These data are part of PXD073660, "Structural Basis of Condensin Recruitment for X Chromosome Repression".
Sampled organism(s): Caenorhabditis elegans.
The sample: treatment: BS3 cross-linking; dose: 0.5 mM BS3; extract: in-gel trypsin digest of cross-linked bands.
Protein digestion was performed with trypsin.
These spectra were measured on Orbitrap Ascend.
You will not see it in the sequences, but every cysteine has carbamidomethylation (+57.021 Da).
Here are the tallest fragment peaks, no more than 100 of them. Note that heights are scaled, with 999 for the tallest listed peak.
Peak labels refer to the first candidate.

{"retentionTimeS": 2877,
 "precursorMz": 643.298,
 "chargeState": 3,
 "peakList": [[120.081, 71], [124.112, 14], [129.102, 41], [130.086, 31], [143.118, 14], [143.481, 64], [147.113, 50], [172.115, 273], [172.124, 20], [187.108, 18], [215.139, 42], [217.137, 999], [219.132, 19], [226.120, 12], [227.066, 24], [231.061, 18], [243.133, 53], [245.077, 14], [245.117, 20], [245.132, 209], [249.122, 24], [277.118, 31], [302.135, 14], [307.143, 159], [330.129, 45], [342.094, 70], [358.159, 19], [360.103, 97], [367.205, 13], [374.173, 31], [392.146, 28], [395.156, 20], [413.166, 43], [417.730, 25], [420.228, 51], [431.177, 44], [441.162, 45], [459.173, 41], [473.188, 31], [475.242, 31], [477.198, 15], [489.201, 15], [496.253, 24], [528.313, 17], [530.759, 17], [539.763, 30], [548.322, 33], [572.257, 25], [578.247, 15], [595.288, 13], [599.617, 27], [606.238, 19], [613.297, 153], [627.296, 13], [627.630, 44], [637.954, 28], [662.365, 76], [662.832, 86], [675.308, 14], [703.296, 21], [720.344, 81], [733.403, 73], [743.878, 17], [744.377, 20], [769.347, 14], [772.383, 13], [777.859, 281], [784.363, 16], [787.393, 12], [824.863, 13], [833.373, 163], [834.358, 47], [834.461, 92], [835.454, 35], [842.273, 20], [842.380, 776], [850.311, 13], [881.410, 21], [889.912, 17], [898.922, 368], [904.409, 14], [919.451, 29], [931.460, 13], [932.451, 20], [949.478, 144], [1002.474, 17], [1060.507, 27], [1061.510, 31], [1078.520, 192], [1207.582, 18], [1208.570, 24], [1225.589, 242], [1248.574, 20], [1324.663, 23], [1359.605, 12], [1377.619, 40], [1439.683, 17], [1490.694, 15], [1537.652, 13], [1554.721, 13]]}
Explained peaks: y1 +K (147.113) | y2 +C (307.143) | y3 +I (420.228) | y4 +K (548.322) | y5 +N (662.365) | y6 +A (733.403) | y6^2 (367.205) | y7^2 +T (417.730) | y8 +D (949.478) | y8^2 (475.242) | y9 +E (1078.520) | y9^2 (539.763) | y10 +F (1225.589) | y10^2 (613.297) | y11 +V (1324.663) | y11^2 (662.832) | y12 +D (1439.683) | y12^2 (720.344) | y13 +D (1554.721) | y13^2 (777.859) | y14^2 +E (842.380) | y15^2 +L (898.922) | y15^3 (599.617) | b2 +ML (245.132) | b3 +E (374.173) | b4 +D (489.201) | b6 +DV (703.296) | y1-H2O (129.102) | y1-NH3 (130.086) | y8-H2O (931.460) | y8-NH3 (932.451) | y9-H2O (1060.507) | y9-H2O^2 (530.759) | y10-H2O (1207.582) | y10-NH3 (1208.570) | y13-NH3^2 (769.347) | y14-H2O^2 (833.373) | y15-H2O^2 (889.912) | a2 (217.137) | int LE-CO (215.139) | int ED-H2O (227.066) | int DD (231.061) | int LE (243.133) | int ED (245.077) | int FE-CO (249.122) | int FE (277.118) | int DDV (330.129) | int EDD-H2O (342.094) | int LED (358.159) | int EDD (360.103) | int FED (392.146) | int EDDV (459.173) | int LEDD (473.188) | int DDVF (477.198) | imm(F) (120.081) | y9-H2O+i (1061.510)
Best candidate: MLEDDVFEDTANKICK
ID confidence: secure
Competing matches: none found
Calculated mass: 1926.8703 Da
Explained intensity: 80%
Cleavages seen: 15 of 15
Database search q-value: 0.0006
Protein's organism: Caenorhabditis elegans
Order taken from the database: none